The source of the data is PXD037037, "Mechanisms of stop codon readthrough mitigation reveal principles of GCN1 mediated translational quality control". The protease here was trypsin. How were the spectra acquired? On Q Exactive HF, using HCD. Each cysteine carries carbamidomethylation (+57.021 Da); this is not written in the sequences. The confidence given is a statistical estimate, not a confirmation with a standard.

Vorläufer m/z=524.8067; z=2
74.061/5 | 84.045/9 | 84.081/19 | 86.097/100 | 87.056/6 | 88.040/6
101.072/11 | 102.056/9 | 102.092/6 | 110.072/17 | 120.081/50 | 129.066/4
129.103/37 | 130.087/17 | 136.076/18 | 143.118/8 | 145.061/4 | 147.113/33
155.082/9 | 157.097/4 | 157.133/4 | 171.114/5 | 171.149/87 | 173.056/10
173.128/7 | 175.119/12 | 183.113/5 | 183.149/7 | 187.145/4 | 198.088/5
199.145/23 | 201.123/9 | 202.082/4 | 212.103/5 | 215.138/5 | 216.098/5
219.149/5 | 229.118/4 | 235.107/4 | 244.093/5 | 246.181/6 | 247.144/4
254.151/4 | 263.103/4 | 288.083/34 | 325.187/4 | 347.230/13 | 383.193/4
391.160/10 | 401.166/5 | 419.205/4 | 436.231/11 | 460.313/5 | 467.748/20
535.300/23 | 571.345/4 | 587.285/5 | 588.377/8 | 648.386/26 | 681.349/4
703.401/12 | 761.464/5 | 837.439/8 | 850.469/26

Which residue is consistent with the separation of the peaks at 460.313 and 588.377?
With a residue mass of 128.059, glutamine (Q) matches the gap of 128.064.

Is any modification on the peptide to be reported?
No modifications to list.

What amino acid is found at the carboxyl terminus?
Lysine (K)

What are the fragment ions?
147.113 (y1) | 246.181 (y2) | 347.230 (y3) | 460.313 (y4) | 588.377 (y5) | 703.401 (y6) | 850.469 (y7) | 199.145 (b2) | 129.103 (y1-H2O) | 130.087 (y1-NH3) | 571.345 (y5-NH3) | 171.149 (a2) | 173.128 (internal TV-CO) | 183.113 (internal TV-H2O) | 187.145 (internal LT-CO) | 201.123 (internal TV) | 215.138 (internal LT) | 216.098 (internal DQ-CO) | 219.149 (internal VF-CO) | 235.107 (internal FD-CO) | 244.093 (internal DQ) | 247.144 (internal VF) | 263.103 (internal FD) | 391.160 (internal FDQ) | 74.061 (T immonium) | 84.045 (Q-NH3 immonium) | 84.081 (K-NH3 immonium) | 86.097 (L/I immonium) | 88.040 (D immonium) | 101.072 (Q immonium) | 120.081 (F immonium)

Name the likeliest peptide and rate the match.
VVFDQLTVK (prob. 99%)

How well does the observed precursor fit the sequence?
Expected m/z 524.8055; deviation +2.3 ppm.

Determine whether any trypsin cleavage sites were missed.
No site was missed.

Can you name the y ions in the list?
y1, y2, y3, y4, y5, y6 and y7.